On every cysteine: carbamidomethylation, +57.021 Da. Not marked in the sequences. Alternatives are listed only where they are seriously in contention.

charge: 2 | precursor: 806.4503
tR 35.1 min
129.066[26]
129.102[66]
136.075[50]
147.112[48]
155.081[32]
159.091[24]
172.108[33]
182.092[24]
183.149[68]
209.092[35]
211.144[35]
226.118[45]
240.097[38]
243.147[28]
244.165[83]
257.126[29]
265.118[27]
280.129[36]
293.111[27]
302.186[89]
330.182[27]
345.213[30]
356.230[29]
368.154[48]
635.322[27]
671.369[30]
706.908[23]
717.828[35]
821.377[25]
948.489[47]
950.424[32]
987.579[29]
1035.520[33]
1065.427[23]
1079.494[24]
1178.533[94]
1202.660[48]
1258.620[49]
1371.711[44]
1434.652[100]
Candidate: QAPLSQSDITILTPK
Reliability: 90%
PTMs: none; Calculated mass: 1610.8879 Da; Backbone bonds with an ion: 6 of 14; Species: Homo sapiens; Measured neutral mass: 1610.886 Da; Residues the ladder does not order: Q1-A2, P3-L4, S5-Q6, S7-L12
Annotation: y1-H2O (129.102), y1 (147.112), a2 (172.108), b2-H2O (182.092), y2 (244.165), b3-NH3 (280.129), y3 (345.213), y13 2+ (706.908), y9 (987.579), y11 (1202.660)

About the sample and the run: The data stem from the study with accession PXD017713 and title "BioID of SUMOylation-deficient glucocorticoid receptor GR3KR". Origin (species): Homo sapiens. Conditions of this sample: strain: Flp-In 293 T-REx; material: cells; genotype: BirA*-GR3KR SUMOylation-deficient glucocorticoid receptor (K277,293,703R), tetracycline-inducible; treatment: dexamethasone; time: 6 h; extract: Strep-Tactin biotin pull-down. Enzymatic digestion was performed using trypsin. The spectra come from LTQ Orbitrap Elite, and fragmentation was by HCD.